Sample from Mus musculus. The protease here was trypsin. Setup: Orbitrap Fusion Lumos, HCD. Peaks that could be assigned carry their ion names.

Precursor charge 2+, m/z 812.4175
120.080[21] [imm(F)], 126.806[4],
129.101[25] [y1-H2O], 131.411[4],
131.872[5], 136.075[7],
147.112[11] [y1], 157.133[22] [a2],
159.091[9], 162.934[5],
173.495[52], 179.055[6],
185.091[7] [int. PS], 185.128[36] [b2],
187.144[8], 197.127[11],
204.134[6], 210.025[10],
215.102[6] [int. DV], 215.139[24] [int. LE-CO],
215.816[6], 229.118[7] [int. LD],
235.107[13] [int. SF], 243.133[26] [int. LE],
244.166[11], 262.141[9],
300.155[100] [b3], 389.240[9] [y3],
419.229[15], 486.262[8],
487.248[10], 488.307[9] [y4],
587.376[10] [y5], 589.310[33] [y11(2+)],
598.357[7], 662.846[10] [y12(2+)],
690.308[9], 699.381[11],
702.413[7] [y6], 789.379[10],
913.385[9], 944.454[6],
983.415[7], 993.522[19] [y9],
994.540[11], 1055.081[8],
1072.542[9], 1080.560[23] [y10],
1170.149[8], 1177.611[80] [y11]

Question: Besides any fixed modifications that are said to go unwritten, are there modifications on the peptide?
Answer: No modifications to list.

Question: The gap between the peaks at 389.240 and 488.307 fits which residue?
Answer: The gap is 99.067, which matches valine (V), residue mass 99.068.

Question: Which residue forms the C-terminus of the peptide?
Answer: Lysine [K].

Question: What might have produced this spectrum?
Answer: ALDFPSGSFDVVLEK
ID confidence: 99%
Other possibilities: none close